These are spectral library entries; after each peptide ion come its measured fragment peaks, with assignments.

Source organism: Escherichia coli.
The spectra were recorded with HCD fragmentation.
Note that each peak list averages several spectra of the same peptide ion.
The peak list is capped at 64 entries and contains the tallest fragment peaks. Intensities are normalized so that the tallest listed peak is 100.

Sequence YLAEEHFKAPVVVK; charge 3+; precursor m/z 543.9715
115.09	2.0
119.05	4.3
120.08	8.7 = immonium F
129.10	19.7 = y1-H2O
130.09	9.3 = y1-NH3
136.08	100.0 = immonium Y
143.12	2.4
147.04	1.8
147.11	16.5 = y1
157.13	1.9 = LA-CO internal
169.10	2.6 = AP internal
169.13	4.5 = PV-CO internal
171.15	3.3
173.09	1.7 = AE-CO internal
175.12	5.4
185.13	1.8 = LA internal
197.13	4.9 = PV internal
201.09	2.3 = AE internal
201.12	7.7
204.14	1.9
207.11	1.9
228.17	2.1 = y2-H2O
244.13	5.7
246.18	13.1 = y2
249.10	1.7
249.16	51.2 = a2
267.12	23.0
277.16	10.0 = b2
296.20	2.6 = PVV internal
345.25	4.0 = y3
348.19	4.8 = b3
439.20	2.4
467.19	5.3 = AEEH internal
491.26	3.0
505.26	4.4
512.82	7.7 = y9++
540.80	6.7
541.38	4.6 = y5
554.79	7.0
568.34	3.6 = y10-H2O++
577.34	5.3 = y10++
586.26	2.6
590.33	5.3
597.34	1.9
604.33	3.0
611.34	2.1
612.41	5.2 = y6
614.26	4.8
623.31	9.3
632.86	1.9 = y11-H2O++
641.86	4.2 = y11++
677.38	43.4 = y12++
722.38	7.6
733.92	13.2 = y13++
740.51	6.9 = y7
793.42	17.9
795.38	2.4
813.39	4.0
887.57	7.5 = y8
912.46	2.0
1009.51	2.8
1024.63	2.1 = y9
1108.58	5.6
1207.65	2.4
Probability correct: 0.99

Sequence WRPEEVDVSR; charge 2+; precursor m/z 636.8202
120.08	59.5
129.10	5.7
130.06	3.2
132.08	2.4
136.08	6.2
138.07	3.7
147.11	3.7
157.13	3.6
158.09	9.7 = y1-NH3
159.09	11.6 = immonium W
170.06	3.7
175.12	33.1 = y1
227.11	2.1 = PE internal
243.11	5.1
245.13	16.8 = y2-NH3
262.15	4.2 = y2
284.14	6.0
302.51	3.3
309.13	11.1
316.20	4.5
326.16	49.0 = b2-NH3
332.16	100.0
343.19	28.3 = b2
356.14	4.4 = PEE internal
361.22	57.7 = y3
372.17	8.7
393.19	9.3
431.23	33.3
455.21	3.0 = PEEV internal
465.73	7.2 = y8++
543.78	4.5 = y9++
569.28	4.3 = b4
570.24	4.2 = PEEVD internal
572.75	2.7
575.32	6.9 = y5
619.79	6.2
627.82	5.9 = parent-H2O++
628.31	8.7 = parent-NH3++
698.32	6.7 = b5
704.36	9.5 = y6
833.40	3.9 = y7
912.42	53.6 = b7
930.45	66.3 = y8
1011.49	4.0 = b8
1070.52	3.4 = a9
1098.52	4.1 = b9
1116.53	3.9
Probability correct: 0.99

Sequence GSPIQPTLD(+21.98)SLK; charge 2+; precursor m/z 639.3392
101.07	19.7 = immonium Q
102.06	8.4
110.07	34.7
117.07	15.3 = a2
120.08	33.8
129.10	64.2 = y1-H2O
130.07	16.2
130.09	73.2 = y1-NH3
136.08	58.4
143.12	8.9
145.06	13.3 = b2
147.11	93.7 = y1
157.13	10.8
158.09	8.3
166.09	12.0
173.13	18.4 = SL-CO internal
175.12	38.7
183.08	10.6
183.15	81.2 = PI-CO internal
185.13	10.1
185.17	13.5
187.14	10.4
200.10	19.9
201.09	11.0
201.12	10.6 = SL internal
211.14	29.6 = PI internal
212.10	8.4
219.12	8.3
224.10	33.5 = b3-H2O
232.11	13.0
242.11	17.8 = b3
243.08	18.9
260.10	28.6
260.20	15.8 = y2
272.12	12.2
327.20	11.2
347.23	16.7 = y3
393.21	8.4
394.20	14.2
408.23	8.5
429.21	11.0
532.25	9.4
549.28	20.9
567.31	14.9 = y10++
577.26	8.3
602.32	10.0 = y11-NH3++
667.33	28.1
787.40	14.9
788.42	10.0
792.37	17.5
795.42	100.0 = y7
801.28	14.0
859.47	17.3
905.46	31.3 = y8-H2O
914.43	10.0 = b9-NH3
923.48	52.1 = y8
931.45	74.8 = b9
990.49	35.0 = a10
1000.47	16.8 = b10-H2O
1001.50	8.6
1018.49	33.3 = b10
1036.57	33.5 = y9
1103.57	44.5
1133.62	22.7 = y10
Probability correct: 0.99